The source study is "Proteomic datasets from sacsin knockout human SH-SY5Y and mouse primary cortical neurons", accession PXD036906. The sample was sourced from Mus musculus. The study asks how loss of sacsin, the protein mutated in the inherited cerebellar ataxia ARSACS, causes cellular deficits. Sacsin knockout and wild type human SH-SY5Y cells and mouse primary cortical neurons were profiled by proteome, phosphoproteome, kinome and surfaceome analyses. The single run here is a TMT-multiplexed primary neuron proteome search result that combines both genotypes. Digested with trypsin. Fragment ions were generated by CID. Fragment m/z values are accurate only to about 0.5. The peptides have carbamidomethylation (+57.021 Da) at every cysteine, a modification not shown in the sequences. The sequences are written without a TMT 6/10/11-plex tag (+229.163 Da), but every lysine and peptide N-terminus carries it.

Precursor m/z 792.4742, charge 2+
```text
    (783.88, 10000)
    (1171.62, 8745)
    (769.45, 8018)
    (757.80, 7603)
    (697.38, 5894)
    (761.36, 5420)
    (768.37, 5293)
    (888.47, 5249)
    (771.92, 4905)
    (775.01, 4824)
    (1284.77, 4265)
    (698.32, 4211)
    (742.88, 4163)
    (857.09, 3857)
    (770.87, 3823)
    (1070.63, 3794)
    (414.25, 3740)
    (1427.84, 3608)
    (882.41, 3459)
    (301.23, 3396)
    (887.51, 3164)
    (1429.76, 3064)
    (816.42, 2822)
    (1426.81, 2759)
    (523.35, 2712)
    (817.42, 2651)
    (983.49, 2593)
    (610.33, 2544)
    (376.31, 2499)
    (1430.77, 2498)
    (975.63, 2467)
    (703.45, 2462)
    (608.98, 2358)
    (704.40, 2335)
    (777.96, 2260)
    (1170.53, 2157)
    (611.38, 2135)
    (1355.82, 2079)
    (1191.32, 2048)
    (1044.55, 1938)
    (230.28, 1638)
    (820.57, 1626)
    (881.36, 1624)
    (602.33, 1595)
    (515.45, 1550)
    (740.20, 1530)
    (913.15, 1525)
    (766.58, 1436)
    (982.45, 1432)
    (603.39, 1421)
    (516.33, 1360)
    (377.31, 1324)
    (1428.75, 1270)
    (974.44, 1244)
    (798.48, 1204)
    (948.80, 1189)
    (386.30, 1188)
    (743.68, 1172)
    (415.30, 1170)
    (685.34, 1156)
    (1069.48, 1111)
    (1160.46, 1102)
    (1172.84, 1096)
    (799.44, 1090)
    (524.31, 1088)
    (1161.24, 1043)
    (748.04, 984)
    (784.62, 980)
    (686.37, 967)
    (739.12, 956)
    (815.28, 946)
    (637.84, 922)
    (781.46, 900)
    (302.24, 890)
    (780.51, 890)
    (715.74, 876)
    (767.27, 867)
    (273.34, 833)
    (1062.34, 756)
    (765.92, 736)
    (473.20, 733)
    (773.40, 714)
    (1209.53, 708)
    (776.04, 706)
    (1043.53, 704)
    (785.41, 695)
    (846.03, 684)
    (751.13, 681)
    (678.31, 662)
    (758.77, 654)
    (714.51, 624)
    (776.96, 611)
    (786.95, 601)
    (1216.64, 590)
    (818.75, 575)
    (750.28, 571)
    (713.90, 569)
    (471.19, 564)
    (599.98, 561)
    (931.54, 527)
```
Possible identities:
#1 AITSTLASSFK [very strong]
Mods: only the fixed ones
Formula: C66[13C]8H124N14[15N]2O21
Calculated monoisotopic mass: 1582.9336 Da
Precursor mass error: +0.2 ppm
Intensity explained: 25%
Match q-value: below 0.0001
Protein's organism: Mus musculus
Stretches of unproven order: none
Peaks accounted for: 376.31: y1 +K, 523.35: y2 +F, 610.33: y3 +S, 697.38: y4 +S, 768.37: y5 +A, 881.36: y6 +L, 982.45: y7 +T, 1069.48: y8 +S, 1170.53: y9 +T, 301.23: b1 +A, 414.25: b2 +I, 515.45: b3 +T, 602.33: b4 +S, 703.45: b5 +T, 816.42: b6 +L, 887.51: b7 +A, 974.44: b8 +S, 750.28: y5-H2O, 685.34: b5-H2O, 798.48: b6-H2O, 1043.53: b9-H2O, 386.30: a2, 415.30: b2 13C, 524.31: y2 13C